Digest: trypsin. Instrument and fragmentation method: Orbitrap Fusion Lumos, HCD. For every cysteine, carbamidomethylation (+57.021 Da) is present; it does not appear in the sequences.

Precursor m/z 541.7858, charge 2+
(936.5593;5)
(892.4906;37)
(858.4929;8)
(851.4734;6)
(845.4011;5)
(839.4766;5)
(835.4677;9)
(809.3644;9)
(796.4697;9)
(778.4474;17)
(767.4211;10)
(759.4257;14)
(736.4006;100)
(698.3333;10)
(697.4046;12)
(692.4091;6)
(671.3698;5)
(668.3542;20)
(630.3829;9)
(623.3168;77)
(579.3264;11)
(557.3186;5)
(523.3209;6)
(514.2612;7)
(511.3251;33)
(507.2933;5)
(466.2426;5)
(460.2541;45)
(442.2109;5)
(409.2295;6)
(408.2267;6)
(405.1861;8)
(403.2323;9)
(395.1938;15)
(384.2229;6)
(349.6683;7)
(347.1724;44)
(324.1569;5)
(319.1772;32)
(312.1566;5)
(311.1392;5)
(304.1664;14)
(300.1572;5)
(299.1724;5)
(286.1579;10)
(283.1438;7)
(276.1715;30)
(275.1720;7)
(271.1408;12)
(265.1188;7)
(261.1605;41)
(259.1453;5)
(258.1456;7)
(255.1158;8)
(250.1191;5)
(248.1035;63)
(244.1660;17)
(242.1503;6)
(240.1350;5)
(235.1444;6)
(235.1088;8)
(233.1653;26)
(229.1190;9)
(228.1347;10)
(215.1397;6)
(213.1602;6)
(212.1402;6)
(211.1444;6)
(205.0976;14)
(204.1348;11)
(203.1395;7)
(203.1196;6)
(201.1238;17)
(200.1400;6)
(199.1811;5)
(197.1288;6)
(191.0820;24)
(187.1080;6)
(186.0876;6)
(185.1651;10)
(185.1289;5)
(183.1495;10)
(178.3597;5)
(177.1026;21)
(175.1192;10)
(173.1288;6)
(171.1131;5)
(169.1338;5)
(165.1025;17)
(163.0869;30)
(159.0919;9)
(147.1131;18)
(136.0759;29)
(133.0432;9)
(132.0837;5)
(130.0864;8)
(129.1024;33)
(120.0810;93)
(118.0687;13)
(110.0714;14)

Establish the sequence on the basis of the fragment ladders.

In neutral form, the 2+ precursor at m/z 541.7858 has a mass of 1081.557 Da.

Take water plus a proton (19.018) as the start and read the y series from the C-terminus:
y1 147.1131: +128.0953 = K
y2 275.1720: +128.0589 = Q
y? 403.2323: +128.0603 = a gap that fits Q, or A + G (order open)
y? 736.4006: +333.1683 = a gap that this step does not resolve
y? 835.4677: +99.0671 = V
y? 892.4906: +57.0229 = G
Gap between the last y ion and the whole peptide (MH+): 190.07 = F with the terminal +43.01

For the b series, read from the N-terminus and start from a proton (1.007):
b1 191.0820: +190.0747 = F with the terminal +43.01
b2 248.1035: +57.0215 = G
b3 347.1724: +99.0689 = V
b4 460.2541: +113.0817 = L/I
b5 623.3168: +163.0627 = Y

The complement of y 403.2323 lies 57.02 from b 623.3168: G

Sequence with mass gaps: (carb)-FGVLYG(128.0603 Da)QK. L is written for L/I.

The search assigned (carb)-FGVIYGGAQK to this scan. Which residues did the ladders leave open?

The gap of 128.0603 is GA, calculated 128.059.
Peptide mass: 1081.556 Da (calculated).

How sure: fairly high, 90%
Fragment ions: {"120.0810": "imm F", "129.1024": "y1-18", "130.0864": "y1-17", "136.0759": "imm Y", "147.1131": "y1", "163.0869": "a1", "185.1651": "internal VI-28", "186.0876": "internal GGA", "191.0820": "b1", "213.1602": "internal VI", "248.1035": "b2", "258.1456": "y2-17", "275.1720": "y2", "319.1772": "a3", "347.1724": "b3", "403.2323": "y4", "460.2541": "b4", "623.3168": "b5", "736.4006": "y7", "835.4677": "y8", "892.4906": "y9"}